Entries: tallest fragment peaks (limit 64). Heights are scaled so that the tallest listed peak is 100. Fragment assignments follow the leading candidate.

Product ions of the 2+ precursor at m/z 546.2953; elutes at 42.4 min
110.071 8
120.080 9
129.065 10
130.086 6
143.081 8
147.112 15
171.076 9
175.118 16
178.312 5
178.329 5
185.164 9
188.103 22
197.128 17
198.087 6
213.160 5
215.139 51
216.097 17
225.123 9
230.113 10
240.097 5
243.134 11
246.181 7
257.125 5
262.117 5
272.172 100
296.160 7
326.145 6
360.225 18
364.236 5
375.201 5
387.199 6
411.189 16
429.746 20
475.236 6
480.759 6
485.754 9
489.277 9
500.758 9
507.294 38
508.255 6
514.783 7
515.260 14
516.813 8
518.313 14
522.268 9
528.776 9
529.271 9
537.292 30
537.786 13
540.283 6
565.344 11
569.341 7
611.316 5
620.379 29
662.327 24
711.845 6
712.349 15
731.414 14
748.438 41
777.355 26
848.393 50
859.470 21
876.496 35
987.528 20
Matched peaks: 147.112 = y1 | 246.181 = y2 | 360.225 = y3 | 507.294 = y4 | 620.379 = y5 | 748.438 = y6 | 876.496 = y7 | 489.277 = y8++ | 216.097 = b2 | 130.086 = y1-NH3 | 731.414 = y6-NH3 | 859.470 = y7-NH3 | 480.759 = y8-NH3++ | 198.087 = b2-H2O | 326.145 = b3-H2O | 188.103 = a2 | 537.292 = p-H2O++ | 537.786 = p-NH3++ | 375.201 = internal IFN | 120.080 = immonium F
Proposed peptide: NTQQIFNVK, high, 99%
PTMs: none
Elemental formula: C48H78N14O15
Theoretical neutral mass: 1090.5771 Da
Bonds covered: 8 of 8
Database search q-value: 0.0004
Neutral mass: 1090.576 Da
Stretches of unproven order: none

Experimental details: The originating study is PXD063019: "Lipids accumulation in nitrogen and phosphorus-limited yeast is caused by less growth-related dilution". Species listed for the study: Yarrowia lipolytica and Rhodotorula toruloides. Conditions of this sample: strain: IFO0880; material: cells; method: label-free data-dependent acquisition, Orbitrap Fusion Lumos. Enzyme: trypsin. Note that fragmentation was by HCD.